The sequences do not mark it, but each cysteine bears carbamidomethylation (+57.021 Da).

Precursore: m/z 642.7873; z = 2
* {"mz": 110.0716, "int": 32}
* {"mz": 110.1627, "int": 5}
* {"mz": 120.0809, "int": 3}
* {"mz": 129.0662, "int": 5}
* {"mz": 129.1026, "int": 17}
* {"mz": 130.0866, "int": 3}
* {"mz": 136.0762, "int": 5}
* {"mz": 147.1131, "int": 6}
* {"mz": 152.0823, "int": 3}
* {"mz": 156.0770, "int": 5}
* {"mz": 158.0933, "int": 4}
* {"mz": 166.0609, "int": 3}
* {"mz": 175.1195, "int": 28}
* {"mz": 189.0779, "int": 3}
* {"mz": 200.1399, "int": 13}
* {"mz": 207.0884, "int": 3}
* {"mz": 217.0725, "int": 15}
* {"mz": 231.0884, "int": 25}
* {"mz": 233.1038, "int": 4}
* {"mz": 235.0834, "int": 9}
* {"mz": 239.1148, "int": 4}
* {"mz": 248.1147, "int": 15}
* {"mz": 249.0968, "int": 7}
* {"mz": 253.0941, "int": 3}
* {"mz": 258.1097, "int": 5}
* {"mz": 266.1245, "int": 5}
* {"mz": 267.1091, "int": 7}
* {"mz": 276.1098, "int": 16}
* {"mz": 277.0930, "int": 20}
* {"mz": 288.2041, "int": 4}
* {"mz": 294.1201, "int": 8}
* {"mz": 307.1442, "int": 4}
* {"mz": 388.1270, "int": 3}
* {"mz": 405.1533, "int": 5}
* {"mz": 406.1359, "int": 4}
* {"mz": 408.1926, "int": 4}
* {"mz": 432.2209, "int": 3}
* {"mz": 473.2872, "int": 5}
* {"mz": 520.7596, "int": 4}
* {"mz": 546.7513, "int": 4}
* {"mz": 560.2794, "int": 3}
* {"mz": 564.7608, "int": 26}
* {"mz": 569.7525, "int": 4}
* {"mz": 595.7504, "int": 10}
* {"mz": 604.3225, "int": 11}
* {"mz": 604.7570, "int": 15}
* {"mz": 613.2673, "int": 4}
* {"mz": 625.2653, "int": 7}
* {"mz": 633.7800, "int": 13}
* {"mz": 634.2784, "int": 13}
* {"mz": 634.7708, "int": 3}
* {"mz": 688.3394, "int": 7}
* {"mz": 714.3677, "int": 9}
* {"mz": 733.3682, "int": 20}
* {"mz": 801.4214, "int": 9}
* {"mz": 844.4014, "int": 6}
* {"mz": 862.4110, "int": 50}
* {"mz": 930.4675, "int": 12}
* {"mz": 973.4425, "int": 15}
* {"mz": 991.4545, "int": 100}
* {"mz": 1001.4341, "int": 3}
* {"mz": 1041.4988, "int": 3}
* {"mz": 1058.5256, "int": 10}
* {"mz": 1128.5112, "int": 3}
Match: (+42.01)-NHEEEMNALR
Confidence in the match: good
Monoisotopic mass: 1283.5564 Da | Precursor error: +2.8 ppm | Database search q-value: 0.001 | Residues the ladder does not order: N7-A8
Fragment matches: {"H immonium": 110.0716, "a1": 129.0662, "y1-NH3": 158.0933, "y1": 175.1195, "int(HE-CO)": 239.1148, "int(HE-H2O)": 249.0968, "a2": 266.1245, "int(HE)": 267.1091, "b2-H2O": 276.1098, "b2-NH3": 277.0930, "y2": 288.2041, "b2": 294.1201, "b3-H2O": 405.1533, "b3-NH3": 406.1359, "y4": 473.2872, "y9^2+": 564.7608, "y5": 604.3225, "prec-H2O^2+": 633.7800, "prec-NH3^2+": 634.2784, "y6": 733.3682, "y7-H2O": 844.4014, "y7": 862.4110, "y8-H2O": 973.4425, "y8": 991.4545, "y9": 1128.5112}

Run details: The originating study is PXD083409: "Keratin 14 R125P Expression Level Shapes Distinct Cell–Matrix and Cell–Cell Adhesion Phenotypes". Species: Homo sapiens. Cleavage enzyme: trypsin. Tandem mass spectra were obtained on Q Exactive HF.